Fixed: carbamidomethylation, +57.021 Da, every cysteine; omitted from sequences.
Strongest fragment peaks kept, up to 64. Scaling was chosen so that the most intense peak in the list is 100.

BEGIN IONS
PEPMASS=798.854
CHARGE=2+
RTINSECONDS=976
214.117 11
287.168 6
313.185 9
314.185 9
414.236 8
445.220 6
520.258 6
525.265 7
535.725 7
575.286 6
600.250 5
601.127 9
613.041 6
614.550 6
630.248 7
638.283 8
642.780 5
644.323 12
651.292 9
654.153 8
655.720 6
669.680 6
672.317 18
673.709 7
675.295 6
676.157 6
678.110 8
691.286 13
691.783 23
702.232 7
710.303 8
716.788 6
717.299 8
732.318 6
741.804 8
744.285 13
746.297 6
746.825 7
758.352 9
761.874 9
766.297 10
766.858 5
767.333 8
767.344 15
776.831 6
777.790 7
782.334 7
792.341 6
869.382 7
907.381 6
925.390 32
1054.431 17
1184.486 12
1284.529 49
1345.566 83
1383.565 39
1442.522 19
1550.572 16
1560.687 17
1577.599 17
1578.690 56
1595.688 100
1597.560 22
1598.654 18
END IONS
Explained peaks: 214.117 b2, 313.185 b3, 414.236 b4, 525.265 b5-H2O, 638.283 y5, 644.323 a6, 672.317 b6, 766.858 precursor-CH4SO++, 767.333 y6, 907.381 y8-H2O, 925.390 y8, 1054.431 y9, 1284.529 y11
ID: VNVTEEGTENTM[Oxidation]EK [very high, 99%]
Mods: oxidation on M12 | Molecular formula: C63H105N17O29S | Monoisotopic mass: 1595.6985 Da | Residues the ladder does not order: V1-N2, G7-T8, N10-K14

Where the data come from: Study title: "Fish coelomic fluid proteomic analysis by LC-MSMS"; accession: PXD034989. Peptides were produced with trypsin as the protease. Instrument of acquisition: timsTOF Pro.